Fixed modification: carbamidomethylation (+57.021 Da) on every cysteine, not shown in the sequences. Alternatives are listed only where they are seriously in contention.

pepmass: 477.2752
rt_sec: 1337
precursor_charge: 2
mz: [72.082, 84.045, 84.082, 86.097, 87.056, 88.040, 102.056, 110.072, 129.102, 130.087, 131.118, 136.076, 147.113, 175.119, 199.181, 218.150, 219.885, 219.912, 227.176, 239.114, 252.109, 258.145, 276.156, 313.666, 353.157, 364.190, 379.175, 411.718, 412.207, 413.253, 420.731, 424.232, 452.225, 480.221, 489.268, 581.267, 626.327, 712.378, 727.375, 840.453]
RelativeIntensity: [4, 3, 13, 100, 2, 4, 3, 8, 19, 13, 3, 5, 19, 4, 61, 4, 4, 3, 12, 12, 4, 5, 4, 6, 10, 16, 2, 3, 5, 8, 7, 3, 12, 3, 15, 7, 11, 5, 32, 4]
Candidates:
* LITHNVEK - 99%
Modifications: none | Chemical formula: C42H72N12O13 | Mass error: +1.7 ppm | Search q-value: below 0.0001 | From protein: GEO07594p1 (mRpS17, Q9W199) | Species: Drosophila melanogaster | Precursor neutral mass: 952.536 Da | Order not shown by the fragments: N5-V6
Matched peaks:
- immonium V, 72.082
- immonium E-H2O, 84.045
- immonium K-NH3, 84.082
- immonium L/I, 86.097
- immonium N, 87.056
- immonium E, 102.056
- immonium H, 110.072
- y1-H2O, 129.102
- y1-NH3, 130.087
- y1, 147.113
- a2, 199.181
- b2, 227.176
- internal-TH, 239.114
- internal-HN, 252.109
- y2-H2O, 258.145
- y2, 276.156
- y5(2+), 313.666
- internal-THN, 353.157
- y6(2+), 364.190
- y7(2+), 420.731
- internal-THNV, 452.225
- internal-HNVE, 480.221
- y4, 489.268
- y5, 626.327
- y6, 727.375
- y7, 840.453

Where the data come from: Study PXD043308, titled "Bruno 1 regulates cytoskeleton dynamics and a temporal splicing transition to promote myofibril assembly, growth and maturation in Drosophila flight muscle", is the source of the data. Material from Drosophila melanogaster was analysed. Experimental condition: material: flight muscle. Peptides were produced with trypsin as the protease. Acquired on Q Exactive HF with HCD.